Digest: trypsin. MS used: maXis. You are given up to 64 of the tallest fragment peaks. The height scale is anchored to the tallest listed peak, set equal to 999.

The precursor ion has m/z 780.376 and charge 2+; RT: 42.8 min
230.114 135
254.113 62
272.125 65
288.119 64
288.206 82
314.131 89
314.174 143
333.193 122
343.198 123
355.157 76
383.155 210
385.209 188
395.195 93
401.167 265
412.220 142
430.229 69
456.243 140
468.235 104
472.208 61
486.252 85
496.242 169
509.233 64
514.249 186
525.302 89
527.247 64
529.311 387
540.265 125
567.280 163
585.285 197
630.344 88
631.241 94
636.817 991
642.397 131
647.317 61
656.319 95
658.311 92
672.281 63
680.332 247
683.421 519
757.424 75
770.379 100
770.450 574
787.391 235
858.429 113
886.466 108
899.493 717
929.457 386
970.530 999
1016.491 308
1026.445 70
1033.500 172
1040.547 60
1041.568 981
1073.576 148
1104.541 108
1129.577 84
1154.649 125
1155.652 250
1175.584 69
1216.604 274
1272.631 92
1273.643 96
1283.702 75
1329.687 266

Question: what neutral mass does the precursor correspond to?
Take the m/z, subtract 1.00728, multiply what remains by 2, and you get 1558.737 Da.

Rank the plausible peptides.
  AESPAAM[+15.9949]EDLPVWK, probability 0.99

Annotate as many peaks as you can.
  333.19 y2
  529.31 y4
  642.40 y5
  757.42 y6
  886.47 y7
  1033.50 y8
  1104.54 y9
  1175.58 y10
  1272.63 y11
  636.82 y11^2+
  680.33 y12^2+
  288.12 b3
  527.25 b6
  1040.55 y9-64
  509.23 b6-18
  631.24 int. PAAM[+15.9949]ED
  1273.64 y11 isotope